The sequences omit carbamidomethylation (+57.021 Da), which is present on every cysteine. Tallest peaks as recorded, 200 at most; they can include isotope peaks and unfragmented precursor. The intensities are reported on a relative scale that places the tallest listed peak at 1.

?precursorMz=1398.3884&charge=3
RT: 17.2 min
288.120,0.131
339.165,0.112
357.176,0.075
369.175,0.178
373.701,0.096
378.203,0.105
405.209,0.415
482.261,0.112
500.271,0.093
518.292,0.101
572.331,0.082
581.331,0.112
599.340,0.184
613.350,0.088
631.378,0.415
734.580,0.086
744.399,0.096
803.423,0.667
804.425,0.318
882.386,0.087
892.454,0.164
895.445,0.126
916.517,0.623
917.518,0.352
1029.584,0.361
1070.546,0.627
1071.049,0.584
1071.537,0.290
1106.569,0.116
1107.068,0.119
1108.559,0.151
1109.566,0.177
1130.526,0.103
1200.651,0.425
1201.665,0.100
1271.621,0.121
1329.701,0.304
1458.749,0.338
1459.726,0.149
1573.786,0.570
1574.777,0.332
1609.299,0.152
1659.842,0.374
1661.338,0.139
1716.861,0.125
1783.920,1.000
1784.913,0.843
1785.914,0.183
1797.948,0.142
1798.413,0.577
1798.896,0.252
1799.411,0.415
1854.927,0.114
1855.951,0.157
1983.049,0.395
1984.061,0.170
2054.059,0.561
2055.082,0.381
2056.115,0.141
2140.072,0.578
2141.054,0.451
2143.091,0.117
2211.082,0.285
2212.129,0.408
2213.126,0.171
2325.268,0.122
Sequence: VVGETIYLTAIQEDSHIIAPASTPIDEEGNILGDLIETR
Confidence in the match: strong, 90%
Mods: none
Calculated monoisotopic mass: 4192.1427 Da
Mass error: +0.2 ppm
Share of listed intensity explained: 68%
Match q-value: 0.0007
Source protein: Bifunctional DNA-directed RNA polymerase subunit beta-beta' (rpoBC, O25806)
Protein positions: 613-651
Residues whose order the peaks leave open: V1-I6, Y7-L8, A10-I18, P20-T23, P24-I25, E37-R39
Annotated peaks: 1783.920 = y16 | 1784.913 = y16 isotope | 803.423 = y7 | 1070.546 = y20^2 | 916.517 = y8 | 1071.049 = y20^2 isotope | 2140.072 = y20 | 1573.786 = y14 | 2054.059 = b19 | 1200.651 = y11 | 405.209 = y3 | 631.378 = y5 | 1983.049 = b18 | 1659.842 = y31^2 | 1029.584 = y9 | 917.518 = y8 isotope | 1458.749 = y13 | 1574.777 = y14 isotope | 804.425 = y7 isotope | 1329.701 = y12 | 2211.082 = y21 | 599.340 = b6 | 1785.914 = y16 2nd isotope | 1984.061 = b18 isotope | 892.454 = y16^2 | 1609.299 = y30^2 | 1797.948 = y33^2 | 288.120 = int GET | 581.331 = b6-H2O | 378.203 = int TIY | 518.292 = y4 | 1201.665 = y11 isotope | 744.399 = b7-H2O | 373.701 = y6^2 | 572.331 = y10^2 | 357.176 = int PAST

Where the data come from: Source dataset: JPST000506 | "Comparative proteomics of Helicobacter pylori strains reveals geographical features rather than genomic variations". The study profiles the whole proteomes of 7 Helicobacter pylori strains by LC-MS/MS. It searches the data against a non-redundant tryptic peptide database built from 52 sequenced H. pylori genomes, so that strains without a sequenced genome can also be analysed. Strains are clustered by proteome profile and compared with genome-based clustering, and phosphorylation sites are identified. Recorded for this sample: organism: Helicobacter pylori. The proteins were cleaved with trypsin.